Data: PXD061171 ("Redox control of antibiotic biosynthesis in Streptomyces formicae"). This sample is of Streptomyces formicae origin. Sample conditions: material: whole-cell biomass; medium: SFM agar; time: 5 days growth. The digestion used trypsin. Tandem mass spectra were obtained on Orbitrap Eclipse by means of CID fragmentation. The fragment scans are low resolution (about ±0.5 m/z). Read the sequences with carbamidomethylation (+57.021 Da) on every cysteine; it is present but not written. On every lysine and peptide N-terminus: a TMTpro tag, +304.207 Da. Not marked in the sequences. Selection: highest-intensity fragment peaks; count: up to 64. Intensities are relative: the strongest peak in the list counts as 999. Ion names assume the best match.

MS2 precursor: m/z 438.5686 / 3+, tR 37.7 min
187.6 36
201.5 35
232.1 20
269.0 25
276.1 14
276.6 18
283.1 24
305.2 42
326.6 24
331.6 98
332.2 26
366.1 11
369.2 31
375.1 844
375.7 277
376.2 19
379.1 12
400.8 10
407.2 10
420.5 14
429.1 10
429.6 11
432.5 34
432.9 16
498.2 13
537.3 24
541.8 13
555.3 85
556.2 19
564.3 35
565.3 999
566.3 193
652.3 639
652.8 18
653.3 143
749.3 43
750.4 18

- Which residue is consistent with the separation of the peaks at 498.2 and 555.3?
  The spacing of 57.1 matches glycine (G), whose residue mass is 57.0.

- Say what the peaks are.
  [(565.3, "b2"), (375.1, "y7²⁺"), (652.3, "y6"), (566.3, "b2 isotope"), (331.6, "b3²⁺"), (555.3, "y5"), (749.3, "y7"), (432.5, "p-H2O³⁺"), (369.2, "y3"), (326.6, "y6²⁺"), (283.1, "b2²⁺"), (232.1, "y2"), (556.2, "y5 isotope"), (750.4, "y7 isotope"), (498.2, "y4")]

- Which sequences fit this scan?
  - PYPPGEHGR	very strong